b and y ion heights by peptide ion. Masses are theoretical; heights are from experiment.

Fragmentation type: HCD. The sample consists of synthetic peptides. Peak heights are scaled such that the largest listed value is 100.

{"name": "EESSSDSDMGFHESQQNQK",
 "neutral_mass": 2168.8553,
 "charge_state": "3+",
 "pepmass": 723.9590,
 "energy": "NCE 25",
 "peaks": [[259.092, 12, "b2"], [346.124, 2, "b3"], [601.781, 16, "y10++"], [667.301, 25, "y11++"], [724.815, 18, "y12++"], [732.363, 2, "y6"], [768.331, 60, "y13++"], [825.844, 76, "y14++"], [869.360, 100, "y15++"], [912.876, 45, "y16++"], [956.392, 86, "y17++"], [998.465, 2, "y8"], [1020.914, 3, "y18++"]]}

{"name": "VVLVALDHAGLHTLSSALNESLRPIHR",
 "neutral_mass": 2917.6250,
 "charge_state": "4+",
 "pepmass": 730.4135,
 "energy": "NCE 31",
 "peaks": [[175.119, 24, "y1"], [199.144, 65, "b2"], [312.228, 41, "b3"], [411.297, 3, "b4"], [439.770, 3, "y7++"], [482.334, 3, "b5"], [611.003, 4, "y16+++"], [613.356, 4, "b12++"], [653.373, 5, "y11++"], [691.383, 4, "y19+++"], [696.889, 12, "y12++"], [737.070, 22, "y20+++"], [740.405, 28, "y13++"], [775.412, 28, "y21+++"], [796.947, 19, "y14++"], [807.454, 15, "b16++"], [813.107, 27, "y22+++"], [836.786, 100, "y23+++"], [847.471, 26, "y15++"], [869.809, 54, "y24+++"], [869.825, 54, "b25+++"], [907.503, 73, "y25+++"], [916.000, 22, "y16++"], [1001.053, 17, "y18++"], [1036.572, 15, "y19++"], [1162.615, 4, "y21++"]]}

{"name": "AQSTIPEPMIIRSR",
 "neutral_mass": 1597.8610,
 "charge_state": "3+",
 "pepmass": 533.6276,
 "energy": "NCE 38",
 "peaks": [[175.119, 7, "y1"], [200.103, 27, "b2"], [262.151, 3, "y2"], [287.135, 4, "b3"], [322.714, 1, "y5++"], [388.183, 1, "b4"], [388.234, 1, "y6++"], [418.252, 2, "y3"], [436.760, 87, "y7++"], [501.282, 7, "y8++"], [531.336, 3, "y4"], [549.808, 100, "y9++"], [606.350, 10, "y10++"], [644.420, 3, "y5"], [656.874, 6, "y11++"], [700.390, 30, "y12++"], [775.461, 2, "y6"], [872.513, 14, "y7"], [1001.556, 2, "y8"], [1098.609, 12, "y9"]]}

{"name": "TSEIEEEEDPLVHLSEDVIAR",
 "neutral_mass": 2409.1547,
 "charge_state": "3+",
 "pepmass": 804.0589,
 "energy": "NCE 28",
 "peaks": [[175.119, 15, "y1"], [189.087, 17, "b2"], [246.156, 7, "y2"], [318.130, 36, "b3"], [431.214, 16, "b4"], [458.309, 6, "y4"], [520.280, 13, "y9++"], [560.256, 8, "b5"], [674.883, 68, "y12++"], [702.378, 7, "y6"], [732.396, 17, "y13++"], [789.410, 25, "y7"], [796.918, 35, "y14++"], [861.439, 36, "y15++"], [902.494, 17, "y8"], [925.960, 65, "y16++"], [990.481, 100, "y17++"], [1039.553, 27, "y9"], [1047.023, 45, "y18++"], [1111.545, 16, "y19++"]]}

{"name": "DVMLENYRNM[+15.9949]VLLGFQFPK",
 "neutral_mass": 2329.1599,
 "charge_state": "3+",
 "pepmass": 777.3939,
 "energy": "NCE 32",
 "peaks": [[147.113, 61, "y1"], [215.103, 100, "b2"], [244.166, 97, "y2"], [346.143, 64, "b3"], [391.234, 36, "y3"], [723.382, 83, "y6"], [836.466, 49, "y7"], [871.956, 45, "y14++"], [936.477, 66, "y15++"], [949.551, 51, "y8"], [993.019, 48, "y16++"], [1058.540, 38, "y17++"], [1607.792, 37, "b13"]]}

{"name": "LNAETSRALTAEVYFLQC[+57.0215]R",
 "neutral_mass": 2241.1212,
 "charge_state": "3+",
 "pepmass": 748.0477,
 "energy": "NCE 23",
 "peaks": [[175.119, 13, "y1"], [228.134, 24, "b2"], [335.150, 10, "y2"], [362.184, 4, "y5++"], [443.716, 13, "y6++"], [463.208, 41, "y3"], [529.285, 12, "b10++"], [564.804, 5, "b11++"], [576.292, 45, "y4"], [629.325, 73, "b12++"], [678.859, 42, "b13++"], [723.361, 70, "y5"], [760.391, 21, "b14++"], [833.925, 21, "b15++"], [886.424, 100, "y6"], [890.467, 5, "b16++"], [956.516, 17, "b9"], [972.486, 12, "y16++"], [985.492, 25, "y7"], [1008.004, 30, "y17++"], [1065.026, 6, "y18++"], [1257.643, 16, "b12"], [1356.712, 6, "b13"]]}

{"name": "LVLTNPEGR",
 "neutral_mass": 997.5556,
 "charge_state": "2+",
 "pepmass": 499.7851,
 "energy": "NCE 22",
 "peaks": [[175.119, 1, "y1"], [213.160, 79, "b2"], [229.622, 1, "y4++"], [232.140, 3, "y2"], [286.643, 2, "y5++"], [326.244, 15, "b3"], [337.167, 1, "y6++"], [361.183, 1, "y3"], [393.709, 40, "y7++"], [427.292, 8, "b4"], [443.243, 5, "y8++"], [458.236, 40, "y4"], [541.334, 6, "b5"], [572.279, 26, "y5"], [638.387, 1, "b6"], [673.326, 46, "y6"], [767.430, 1, "b7"], [786.410, 100, "y7"], [885.479, 4, "y8"]]}

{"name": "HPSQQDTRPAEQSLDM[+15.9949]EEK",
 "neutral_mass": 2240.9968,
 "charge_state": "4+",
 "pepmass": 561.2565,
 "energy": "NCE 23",
 "peaks": [[147.113, 6, "y1"], [225.608, 1, "b4++"], [235.119, 14, "b2"], [276.155, 3, "y2"], [289.638, 7, "b5++"], [334.134, 7, "y5++"], [347.151, 5, "b6++"], [390.676, 16, "y6++"], [397.675, 1, "b7++"], [405.198, 2, "y3"], [416.530, 5, "b11+++"], [434.192, 14, "y7++"], [450.210, 8, "b4"], [459.216, 10, "b12+++"], [475.726, 8, "b8++"], [488.227, 19, "b13+++"], [498.221, 6, "y8++"], [552.233, 19, "y4"], [555.586, 4, "y14+++"], [559.771, 9, "b10++"], [578.268, 1, "b5"], [624.292, 83, "b11++"], [656.290, 1, "b17+++"], [667.260, 100, "y5"], [688.321, 54, "b12++"], [693.295, 7, "b6"], [699.304, 1, "b18+++"], [702.320, 1, "y18+++"], [731.837, 63, "b13++"], [775.362, 6, "y13++"], [780.344, 40, "y6"], [788.379, 5, "b14++"], [832.875, 7, "y14++"], [845.893, 1, "b15++"], [867.376, 44, "y7"], [896.905, 1, "y15++"]]}

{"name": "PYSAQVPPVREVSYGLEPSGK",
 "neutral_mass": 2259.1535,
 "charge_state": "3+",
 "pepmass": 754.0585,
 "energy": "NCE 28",
 "peaks": [[147.113, 4, "y1"], [204.134, 4, "y2"], [261.123, 25, "b2"], [348.155, 13, "b3"], [388.219, 34, "y4"], [419.193, 7, "b4"], [517.262, 3, "y5"], [547.251, 14, "b5"], [612.822, 3, "b11++"], [646.320, 21, "b6"], [661.341, 4, "y12++"], [662.356, 4, "b12++"], [687.367, 3, "y7"], [759.402, 5, "y14++"], [807.928, 100, "y15++"], [857.462, 24, "y16++"], [921.491, 15, "y17++"], [936.978, 6, "b17++"], [937.463, 10, "y9"], [957.010, 16, "y18++"], [1000.526, 65, "y19++"], [1082.058, 22, "y20++"], [1614.849, 3, "y15"]]}

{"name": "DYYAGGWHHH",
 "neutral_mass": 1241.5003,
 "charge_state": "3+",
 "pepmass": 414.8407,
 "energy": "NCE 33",
 "peaks": [[156.077, 100, "y1"], [215.601, 3, "y3++"], [279.098, 10, "b2"], [293.136, 20, "y2"], [308.641, 6, "y4++"], [337.151, 13, "y5++"], [365.662, 41, "y6++"], [401.181, 41, "y7++"], [430.195, 17, "y3"], [482.712, 8, "y8++"], [616.274, 3, "y4"], [673.295, 6, "y5"], [730.317, 24, "y6"], [801.354, 12, "y7"]]}

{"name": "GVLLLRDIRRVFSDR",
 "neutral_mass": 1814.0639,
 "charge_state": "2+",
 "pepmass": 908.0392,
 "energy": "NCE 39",
 "peaks": [[157.097, 7, "b2"], [175.119, 100, "y1"], [270.181, 46, "b3"], [290.146, 3, "y2"], [383.265, 18, "b4"], [496.349, 4, "b5"], [524.246, 3, "y4"], [596.885, 2, "b10++"], [623.315, 3, "y5"], [652.450, 8, "b6"], [719.954, 5, "b12++"], [763.470, 17, "b13++"], [767.477, 37, "b7"], [820.983, 29, "b14++"], [829.994, 6, "y13++"], [1036.663, 3, "b9"]]}

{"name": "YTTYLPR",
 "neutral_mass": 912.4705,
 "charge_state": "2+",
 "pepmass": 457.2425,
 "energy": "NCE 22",
 "peaks": [[175.119, 1, "y1"], [265.118, 33, "b2"], [272.172, 10, "y2"], [274.663, 2, "y4++"], [325.187, 6, "y5++"], [366.166, 1, "b3"], [375.711, 2, "y6++"], [385.256, 15, "y3"], [529.229, 1, "b4"], [548.319, 27, "y4"], [642.313, 1, "b5"], [649.367, 100, "y5"], [750.414, 24, "y6"]]}

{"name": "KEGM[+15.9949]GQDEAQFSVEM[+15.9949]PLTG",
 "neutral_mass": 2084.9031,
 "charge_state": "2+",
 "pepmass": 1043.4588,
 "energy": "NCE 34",
 "peaks": [[177.087, 19, "y2"], [258.145, 18, "b2"], [290.171, 11, "y3"], [387.224, 100, "y4"], [534.259, 18, "y5"], [545.727, 15, "b10++"], [619.261, 14, "b11++"], [647.282, 17, "b6"], [662.777, 17, "b12++"], [762.309, 19, "b7"], [891.351, 15, "b8"], [962.388, 24, "b9"], [1090.447, 31, "b10"], [1237.515, 10, "b11"]]}